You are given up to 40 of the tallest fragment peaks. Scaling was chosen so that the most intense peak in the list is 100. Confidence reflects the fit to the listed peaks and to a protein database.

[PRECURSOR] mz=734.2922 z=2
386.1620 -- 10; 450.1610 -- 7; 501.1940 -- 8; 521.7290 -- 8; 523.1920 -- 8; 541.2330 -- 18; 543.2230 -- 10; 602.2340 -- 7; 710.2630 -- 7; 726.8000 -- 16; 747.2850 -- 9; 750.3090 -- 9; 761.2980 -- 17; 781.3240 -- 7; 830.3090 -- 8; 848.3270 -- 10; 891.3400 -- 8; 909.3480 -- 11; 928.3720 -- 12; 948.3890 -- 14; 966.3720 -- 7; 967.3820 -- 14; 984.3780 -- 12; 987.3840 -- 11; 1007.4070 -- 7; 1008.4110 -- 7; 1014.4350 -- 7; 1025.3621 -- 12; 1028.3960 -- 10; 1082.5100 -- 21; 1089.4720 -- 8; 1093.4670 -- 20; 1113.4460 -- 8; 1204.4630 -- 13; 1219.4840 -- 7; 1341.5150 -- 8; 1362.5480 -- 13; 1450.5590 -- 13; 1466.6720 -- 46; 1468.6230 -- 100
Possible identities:
1. SQSTDTSGYGQSSY [probable]
Modified residues: none
Formula: C59H86N16O28
Explained intensity: 26%
Cleavages seen: 4 of 13
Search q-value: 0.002
Protein: RNA-binding protein FUS (FUS, P35637)
Residues whose order the peaks leave open: S1-T6, G8-Y9, Q11-Y14
Peaks accounted for:
ion	m/z
b4-18	386.1620
b5-18	501.1940
y5	541.2330
b6-18	602.2340
b8-17	747.2850
y7	761.2980
y8-18	830.3090
y8	848.3270
b9-18	909.3480
b10-18	966.3720
b10-17	967.3820
b10	984.3780
y13-18	1362.5480

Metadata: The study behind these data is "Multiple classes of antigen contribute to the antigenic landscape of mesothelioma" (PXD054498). Origin (species): Homo sapiens. Conditions of this sample: material: pleural effusion cells; clinical group: epithelioid malignant pleural mesothelioma; extract: HLA class I peptides (W6/32 immunoprecipitation). These are peptides measured without any protease digest. The instrument used was Bruker Daltonics timsTOF series.